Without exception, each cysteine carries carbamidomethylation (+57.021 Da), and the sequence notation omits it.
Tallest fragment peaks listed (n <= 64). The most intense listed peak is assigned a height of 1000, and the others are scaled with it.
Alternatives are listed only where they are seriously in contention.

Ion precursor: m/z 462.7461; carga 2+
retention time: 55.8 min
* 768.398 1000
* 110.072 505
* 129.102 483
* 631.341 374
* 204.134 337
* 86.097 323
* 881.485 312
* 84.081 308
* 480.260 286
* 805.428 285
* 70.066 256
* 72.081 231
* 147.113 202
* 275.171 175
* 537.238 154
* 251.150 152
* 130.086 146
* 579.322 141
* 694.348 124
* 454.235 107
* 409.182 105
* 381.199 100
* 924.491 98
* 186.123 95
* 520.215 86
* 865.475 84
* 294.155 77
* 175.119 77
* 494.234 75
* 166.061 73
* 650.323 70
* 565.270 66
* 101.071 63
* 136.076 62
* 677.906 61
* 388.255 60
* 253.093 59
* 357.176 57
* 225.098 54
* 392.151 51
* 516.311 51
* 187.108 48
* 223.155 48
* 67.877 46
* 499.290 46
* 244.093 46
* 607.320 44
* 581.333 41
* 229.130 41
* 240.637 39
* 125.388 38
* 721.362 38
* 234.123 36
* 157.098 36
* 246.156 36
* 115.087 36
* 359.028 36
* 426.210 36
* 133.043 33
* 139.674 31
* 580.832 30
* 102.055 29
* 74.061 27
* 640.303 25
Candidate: (carb)-LHDQLAGK
Assignment confidence: 90%
Mods: carbamylation on the N-terminus; Elemental formula: C39H65N13O13; Bonds covered: 7 of 7; Protein's organism: Rattus norvegicus
Labelled peaks:
- 84.081: imm K-17
- 86.097: imm L/I
- 101.071: imm Q
- 110.072: imm H
- 129.102: a1
- 130.086: y1-17
- 147.113: y1
- 157.098: b1
- 186.123: y2-18
- 187.108: y2-17
- 204.134: y2
- 225.098: int(HD-28)
- 244.093: int(DQ)
- 253.093: int(HD)
- 275.171: y3
- 294.155: b2
- 357.176: int(DQL)
- 388.255: y4
- 409.182: b3
- 454.235: precursor-17^2+
- 494.234: int(HDQL)
- 499.290: y5-17
- 516.311: y5
- 520.215: b4-17
- 537.238: b4
- 631.341: y6
- 650.323: b5
- 721.362: b6
- 768.398: y7
- 924.491: precursor

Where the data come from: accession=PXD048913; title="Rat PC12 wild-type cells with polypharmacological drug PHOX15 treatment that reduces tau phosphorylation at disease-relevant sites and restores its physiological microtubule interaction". Sample from Rattus norvegicus. The sample was digested using trypsin. For these measurements the instrument was Q Exactive.